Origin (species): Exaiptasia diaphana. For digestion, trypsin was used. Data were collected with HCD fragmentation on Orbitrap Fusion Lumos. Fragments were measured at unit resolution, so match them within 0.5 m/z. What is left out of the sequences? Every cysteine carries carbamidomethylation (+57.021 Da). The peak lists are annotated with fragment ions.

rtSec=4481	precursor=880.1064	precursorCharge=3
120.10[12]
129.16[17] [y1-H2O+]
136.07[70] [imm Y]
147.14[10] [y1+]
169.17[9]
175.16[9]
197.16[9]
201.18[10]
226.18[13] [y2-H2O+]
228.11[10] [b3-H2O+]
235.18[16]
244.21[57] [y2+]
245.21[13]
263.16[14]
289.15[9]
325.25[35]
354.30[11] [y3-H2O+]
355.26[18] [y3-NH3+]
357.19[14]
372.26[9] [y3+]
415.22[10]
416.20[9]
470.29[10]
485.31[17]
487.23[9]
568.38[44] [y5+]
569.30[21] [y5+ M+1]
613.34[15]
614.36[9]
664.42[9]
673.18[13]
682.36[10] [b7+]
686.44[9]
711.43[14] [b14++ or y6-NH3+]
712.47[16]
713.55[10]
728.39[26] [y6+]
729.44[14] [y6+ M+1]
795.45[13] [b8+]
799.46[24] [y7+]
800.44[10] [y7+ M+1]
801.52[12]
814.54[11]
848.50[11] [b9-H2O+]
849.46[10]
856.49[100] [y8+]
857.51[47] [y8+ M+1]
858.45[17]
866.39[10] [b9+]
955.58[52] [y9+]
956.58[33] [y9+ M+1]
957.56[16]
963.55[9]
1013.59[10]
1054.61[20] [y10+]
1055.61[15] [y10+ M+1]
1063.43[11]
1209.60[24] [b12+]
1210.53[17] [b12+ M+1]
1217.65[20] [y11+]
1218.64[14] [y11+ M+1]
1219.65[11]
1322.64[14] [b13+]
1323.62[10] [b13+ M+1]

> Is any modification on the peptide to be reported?
Negative.

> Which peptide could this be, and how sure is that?
GTSYTGDIALDDIVYVVGACPVQPK (0.99)

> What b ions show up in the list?
b7, b8, b9, b12 and b13.

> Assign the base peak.
The peak at m/z 856.49 is y8+: the last 8 residues (GACPVQPK), charge 1+.

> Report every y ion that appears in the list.
y1, y2, y3, y5, y6, y7, y8, y9, y10 and y11.